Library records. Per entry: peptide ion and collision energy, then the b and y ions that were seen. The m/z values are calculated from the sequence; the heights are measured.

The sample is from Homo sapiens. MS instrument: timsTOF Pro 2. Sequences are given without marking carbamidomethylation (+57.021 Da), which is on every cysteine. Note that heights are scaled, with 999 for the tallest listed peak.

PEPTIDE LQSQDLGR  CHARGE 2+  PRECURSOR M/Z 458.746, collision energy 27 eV
232.140 126 y2
242.150 101 b2
329.182 102 b3
345.224 118 y3
457.241 44 b4
460.251 90 y4
572.267 109 b5
588.310 148 y5
675.342 999 y6
742.373 14 b7
803.401 142 y7

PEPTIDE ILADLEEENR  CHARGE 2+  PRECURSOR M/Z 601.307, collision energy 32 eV
227.175 192 b2
289.162 219 y2
298.213 154 b3
413.239 301 b4
418.204 142 y3
526.324 242 b5
547.247 340 y4
655.366 210 b6
676.290 789 y5
784.409 133 b7
789.374 370 y6
904.401 671 y7
913.451 160 b8
975.438 999 y8
1088.522 485 y9

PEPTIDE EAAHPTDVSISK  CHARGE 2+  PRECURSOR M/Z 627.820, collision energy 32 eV
234.145 309 y2
409.183 420 b4
434.261 574 y4
533.329 348 y5
648.356 132 y6
722.310 613 b7
749.404 215 y7
821.379 243 b8
846.457 999 y8
908.411 425 b9
983.516 221 y9
1021.495 276 b10
1054.553 260 y10
1108.527 166 b11

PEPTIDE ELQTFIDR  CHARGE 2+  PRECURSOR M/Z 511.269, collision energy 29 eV
243.134 144 b2
290.146 264 y2
371.193 135 b3
403.230 279 y3
472.240 83 b4
550.298 373 y4
619.309 99 b5
651.346 999 y5
732.393 111 b6
779.405 435 y6
892.489 19 y7

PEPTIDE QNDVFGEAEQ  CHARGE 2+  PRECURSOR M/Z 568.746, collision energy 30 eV
243.109 346 b2
276.119 487 y2
347.156 301 y3
358.136 423 b3
457.204 999 b4
476.199 378 y4
533.220 160 y5
604.273 589 b5
661.294 538 b6
680.289 455 y6
779.357 128 y7
790.337 647 b7
861.374 762 b8
894.384 147 y8
990.416 391 b9

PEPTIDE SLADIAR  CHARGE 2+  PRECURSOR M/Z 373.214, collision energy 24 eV
246.156 65 y2
272.160 32 b3
359.240 92 y3
387.187 54 b4
474.267 120 y4
545.304 999 y5
658.388 62 y6